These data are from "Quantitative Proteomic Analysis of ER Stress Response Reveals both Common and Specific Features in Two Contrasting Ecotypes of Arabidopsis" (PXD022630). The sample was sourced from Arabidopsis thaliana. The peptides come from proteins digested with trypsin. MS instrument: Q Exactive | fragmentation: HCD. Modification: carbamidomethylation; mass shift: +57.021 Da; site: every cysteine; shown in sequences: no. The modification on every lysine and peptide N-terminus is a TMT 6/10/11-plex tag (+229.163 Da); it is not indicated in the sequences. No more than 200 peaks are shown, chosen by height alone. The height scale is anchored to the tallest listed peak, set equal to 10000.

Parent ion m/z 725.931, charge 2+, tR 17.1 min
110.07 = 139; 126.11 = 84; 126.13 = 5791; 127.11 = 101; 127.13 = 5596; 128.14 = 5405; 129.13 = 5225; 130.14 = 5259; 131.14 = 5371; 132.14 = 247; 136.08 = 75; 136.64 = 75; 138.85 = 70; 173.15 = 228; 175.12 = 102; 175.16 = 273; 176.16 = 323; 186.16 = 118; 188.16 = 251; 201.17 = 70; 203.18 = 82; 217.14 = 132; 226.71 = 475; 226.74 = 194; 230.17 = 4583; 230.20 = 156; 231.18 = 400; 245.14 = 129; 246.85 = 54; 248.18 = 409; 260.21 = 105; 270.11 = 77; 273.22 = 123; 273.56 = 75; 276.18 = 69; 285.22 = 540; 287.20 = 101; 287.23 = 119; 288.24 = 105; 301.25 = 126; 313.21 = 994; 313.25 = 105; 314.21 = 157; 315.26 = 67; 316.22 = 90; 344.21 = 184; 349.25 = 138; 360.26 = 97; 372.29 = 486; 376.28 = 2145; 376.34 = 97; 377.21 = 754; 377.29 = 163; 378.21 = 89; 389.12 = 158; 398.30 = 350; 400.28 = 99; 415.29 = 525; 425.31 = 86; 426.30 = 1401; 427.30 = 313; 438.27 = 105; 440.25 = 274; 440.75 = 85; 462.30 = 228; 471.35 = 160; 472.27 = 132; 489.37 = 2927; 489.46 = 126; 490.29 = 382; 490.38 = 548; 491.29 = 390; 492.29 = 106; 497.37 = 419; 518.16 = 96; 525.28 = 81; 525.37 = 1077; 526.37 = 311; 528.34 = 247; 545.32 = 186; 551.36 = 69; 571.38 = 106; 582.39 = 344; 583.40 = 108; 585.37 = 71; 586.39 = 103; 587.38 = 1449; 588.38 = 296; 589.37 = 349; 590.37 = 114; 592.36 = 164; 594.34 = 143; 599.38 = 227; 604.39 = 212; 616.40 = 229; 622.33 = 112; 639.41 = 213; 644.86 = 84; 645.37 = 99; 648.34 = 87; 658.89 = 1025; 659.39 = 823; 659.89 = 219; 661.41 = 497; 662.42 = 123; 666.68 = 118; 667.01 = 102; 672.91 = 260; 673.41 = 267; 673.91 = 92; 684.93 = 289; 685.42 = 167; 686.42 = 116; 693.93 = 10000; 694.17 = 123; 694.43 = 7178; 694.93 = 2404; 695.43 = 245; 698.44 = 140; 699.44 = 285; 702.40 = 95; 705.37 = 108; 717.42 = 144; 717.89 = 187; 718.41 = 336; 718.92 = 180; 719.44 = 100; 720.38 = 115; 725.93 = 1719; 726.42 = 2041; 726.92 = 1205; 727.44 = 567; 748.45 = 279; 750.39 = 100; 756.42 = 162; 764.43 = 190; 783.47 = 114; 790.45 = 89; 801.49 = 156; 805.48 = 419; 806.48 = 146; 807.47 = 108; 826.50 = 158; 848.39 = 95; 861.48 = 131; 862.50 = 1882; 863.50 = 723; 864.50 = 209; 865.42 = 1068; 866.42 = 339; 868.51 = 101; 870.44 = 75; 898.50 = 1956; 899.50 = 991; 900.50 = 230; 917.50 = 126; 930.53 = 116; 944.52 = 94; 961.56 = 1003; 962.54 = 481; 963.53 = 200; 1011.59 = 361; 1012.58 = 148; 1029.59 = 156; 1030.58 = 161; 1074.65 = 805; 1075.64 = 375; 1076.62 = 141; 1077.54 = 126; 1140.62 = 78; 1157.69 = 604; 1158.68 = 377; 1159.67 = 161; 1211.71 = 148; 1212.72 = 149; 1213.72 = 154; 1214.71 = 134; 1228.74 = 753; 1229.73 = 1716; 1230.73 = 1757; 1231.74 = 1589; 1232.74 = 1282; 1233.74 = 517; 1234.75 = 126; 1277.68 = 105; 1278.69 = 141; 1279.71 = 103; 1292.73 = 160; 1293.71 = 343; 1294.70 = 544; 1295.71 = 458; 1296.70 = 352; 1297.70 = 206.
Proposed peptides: {"M[Oxidation]LVGGSGDIK": "very high"}
Chemical formula: C57[13C]8H113N13[15N]2O19S
Calculated monoisotopic mass: 1449.8267 Da
Explained intensity: 70%
Backbone bonds with an ion: 9 of 9
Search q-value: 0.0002
Neutral mass: 1449.847 Da
Residues whose order the peaks leave open: none
Interpreted peaks:
126.13 reporter
127.13 reporter
128.14 reporter
129.13 reporter
130.14 reporter
131.14 reporter
132.14 reporter iso1
230.17 intact tag
231.18 intact tag iso1
376.28 y1
377.21 b1
377.29 y1 iso1
378.21 b1 iso1
426.30 b2-CH4SO
427.30 b2-CH4SO iso1
462.30 a2
471.35 y2-H2O
489.37 y2
490.29 b2
490.38 y2 iso1
525.37 b3-CH4SO
526.37 b3-CH4SO iso1
582.39 b4-CH4SO
583.40 b4-CH4SO iso1
586.39 y3-H2O
589.37 b3
590.37 b3 iso1
604.39 y3
639.41 b5-CH4SO
661.41 y4
662.42 y4 iso1
693.93 p-CH4SO++
694.43 p-CH4SO++ iso1
694.93 p-CH4SO++ iso2
695.43 p-CH4SO++ iso3
717.42 p-NH3++
725.93 p++
726.42 p++ iso1
726.92 p++ iso2
748.45 y5
783.47 b7-CH4SO
790.45 b6
805.48 y6
806.48 y6 iso1
807.47 y6 iso2
862.50 y7
863.50 y7 iso1
864.50 y7 iso2
898.50 b8-CH4SO
899.50 b8-CH4SO iso1
900.50 b8-CH4SO iso2
944.52 y8-NH3
961.56 y8
1011.59 b9-CH4SO
1074.65 y9
1075.64 y9 iso1